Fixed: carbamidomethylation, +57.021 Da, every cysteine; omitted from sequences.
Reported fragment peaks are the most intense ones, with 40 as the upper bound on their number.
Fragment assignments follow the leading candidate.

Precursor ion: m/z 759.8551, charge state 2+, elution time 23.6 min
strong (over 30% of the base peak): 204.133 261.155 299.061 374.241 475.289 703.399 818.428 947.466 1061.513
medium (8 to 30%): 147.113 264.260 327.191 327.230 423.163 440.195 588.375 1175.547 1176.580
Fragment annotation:
y1	147.113
y2	204.133
y3	261.155
y4	374.241
b6-H2O	440.195
y5	475.289
y6	588.375
y7	703.399
y8	818.428
y9	947.466
y10	1061.513
y11	1175.547
ID: AGGGTNNEDDLTLGGK (confidence 0.99)
Chemical formula: C60H99N19O27; Precursor error: -0.1 ppm; Explained intensity: 77%; Bonds covered: 11 of 15; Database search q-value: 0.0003; Precursor neutral mass: 1517.696 Da

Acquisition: The digestion used trypsin. Spectra were recorded on Q Exactive HF using HCD fragmentation.